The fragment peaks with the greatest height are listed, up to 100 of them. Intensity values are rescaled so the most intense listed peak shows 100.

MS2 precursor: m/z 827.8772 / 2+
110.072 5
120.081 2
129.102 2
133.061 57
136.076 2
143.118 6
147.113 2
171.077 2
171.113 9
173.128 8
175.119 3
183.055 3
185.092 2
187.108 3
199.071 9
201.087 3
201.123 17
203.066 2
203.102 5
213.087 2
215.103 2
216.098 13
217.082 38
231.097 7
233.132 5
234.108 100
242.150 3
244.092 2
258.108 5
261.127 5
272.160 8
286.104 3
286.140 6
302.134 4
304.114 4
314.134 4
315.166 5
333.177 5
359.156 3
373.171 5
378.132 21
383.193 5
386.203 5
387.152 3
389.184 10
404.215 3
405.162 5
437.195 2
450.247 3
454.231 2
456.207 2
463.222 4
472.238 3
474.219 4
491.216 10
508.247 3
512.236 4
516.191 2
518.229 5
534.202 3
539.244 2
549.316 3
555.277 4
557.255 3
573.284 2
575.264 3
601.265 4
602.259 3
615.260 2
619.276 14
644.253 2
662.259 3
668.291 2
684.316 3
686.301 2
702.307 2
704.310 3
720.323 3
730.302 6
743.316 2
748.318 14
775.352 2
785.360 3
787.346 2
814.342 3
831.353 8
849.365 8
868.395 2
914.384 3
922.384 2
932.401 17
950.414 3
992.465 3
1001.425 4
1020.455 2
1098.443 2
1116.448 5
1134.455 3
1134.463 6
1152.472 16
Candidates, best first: {"TEM(ox)LQETTSDVAVTN": "confident, 99%"}
Modified residues: oxidation on M3; Formula: C66H111N17O30S; Matched intensity: 78%; Bond coverage: 12 of 14; Observed mass: 1653.740 Da; Residues the ladder does not order: T1-E2, S9-D10
Assignments: 234.108: y2, 133.061: y1, 217.082: y2-NH3, 378.132: b3, 201.123: internal VT, 932.401: b8-H2O, 1152.472: b10, 748.318: b6, 619.276: b5, 216.098: y2-H2O, 389.184: internal M(ox)LQ, 491.216: b4, 171.113: internal VA, 831.353: b7-H2O, 173.128: internal VT-CO, 849.365: b7, 272.160: internal AVT, 231.097: b2, 1134.463: b10-H2O, 143.118: internal VA-CO, 286.140: internal DVA, 730.302: b6-H2O, 333.177: y3, 315.166: y3-H2O, 233.132: internal M(ox)L-CO, 258.108: internal QE, 518.229: internal EM(ox)LQ, 373.171: internal SDVA, 203.102: a2, 386.203: y4-H2O, 405.162: internal TTSD, 261.127: internal M(ox)L, 555.277: b5-CH4SO, 304.114: internal TSD, 601.265: b5-H2O, 314.134: b3-CH4SO, 463.222: a4, 302.134: internal SDV, 950.414: b8, 242.150: internal LQ, 684.316: b6-CH4SO, 720.323: a6, 359.156: internal QET, 404.215: y4, 472.238: internal LQET, 286.104: internal TSD-H2O, 187.108: internal DV-CO, 215.103: internal DV, 213.087: b2-H2O, 203.066: internal SD

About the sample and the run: The study covers Spodoptera frugiperda and Trichoplusia ni. For digestion, trypsin was used. Peaks come from MaxQuant's processed lists, in which most multiply charged fragments are given as 1+.